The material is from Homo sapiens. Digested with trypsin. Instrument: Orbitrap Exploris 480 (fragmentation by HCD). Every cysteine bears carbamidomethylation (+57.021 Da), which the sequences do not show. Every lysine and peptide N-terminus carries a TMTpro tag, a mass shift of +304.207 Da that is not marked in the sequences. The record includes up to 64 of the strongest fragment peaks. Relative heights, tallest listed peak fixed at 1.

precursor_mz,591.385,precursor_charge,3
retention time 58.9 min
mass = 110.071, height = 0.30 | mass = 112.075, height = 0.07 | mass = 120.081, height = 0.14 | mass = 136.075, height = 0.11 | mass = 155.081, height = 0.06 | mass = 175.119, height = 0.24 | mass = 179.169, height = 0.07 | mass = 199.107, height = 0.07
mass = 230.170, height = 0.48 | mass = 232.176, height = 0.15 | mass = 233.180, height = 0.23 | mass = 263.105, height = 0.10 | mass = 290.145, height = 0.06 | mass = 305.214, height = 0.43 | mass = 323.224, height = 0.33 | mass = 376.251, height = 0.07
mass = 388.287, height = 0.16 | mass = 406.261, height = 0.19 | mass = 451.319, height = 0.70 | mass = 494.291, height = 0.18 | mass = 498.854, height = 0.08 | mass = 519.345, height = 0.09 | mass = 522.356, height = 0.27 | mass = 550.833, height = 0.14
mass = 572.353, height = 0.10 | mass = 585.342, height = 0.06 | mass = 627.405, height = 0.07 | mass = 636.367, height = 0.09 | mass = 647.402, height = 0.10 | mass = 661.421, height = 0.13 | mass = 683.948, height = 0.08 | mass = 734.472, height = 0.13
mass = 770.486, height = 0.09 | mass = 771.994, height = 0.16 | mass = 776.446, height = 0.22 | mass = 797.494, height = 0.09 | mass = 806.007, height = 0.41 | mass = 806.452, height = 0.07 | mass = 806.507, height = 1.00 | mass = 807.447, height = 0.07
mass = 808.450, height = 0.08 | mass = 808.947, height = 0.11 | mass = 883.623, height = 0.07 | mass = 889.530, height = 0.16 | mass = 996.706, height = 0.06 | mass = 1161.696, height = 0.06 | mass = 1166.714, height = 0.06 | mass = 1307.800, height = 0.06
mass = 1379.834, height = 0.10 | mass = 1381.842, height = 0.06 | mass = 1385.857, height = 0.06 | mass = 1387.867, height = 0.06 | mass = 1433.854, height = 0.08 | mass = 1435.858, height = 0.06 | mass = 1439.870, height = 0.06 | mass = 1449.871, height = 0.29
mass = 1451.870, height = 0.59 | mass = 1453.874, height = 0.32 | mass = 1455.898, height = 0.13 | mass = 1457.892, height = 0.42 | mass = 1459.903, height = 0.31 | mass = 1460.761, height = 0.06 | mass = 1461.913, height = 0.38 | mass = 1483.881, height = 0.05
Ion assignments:
cleaved tag: 305.214
b1: 406.261
y1: 451.319
y3^2+: 498.854
b2: 519.345
y5^2+: 627.405
b3: 647.402
b6^2+: 661.421
y6^2+: 683.948
b4: 776.446
y2: 883.623
b5: 889.530
y3: 996.706
Sequence: TLQELKK
P(correct): 98%
Close rivals: none close
PTMs: only the fixed ones
Molecular formula: C62[13C]21H145N13[15N]6O21
Monoisotopic mass: 1771.1389 Da
Bonds covered: 6 of 6
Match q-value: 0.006
Protein match: Apolipoprotein B-100 (APOB, P04114)
Residues: 328-334
Measured neutral mass: 1771.133 Da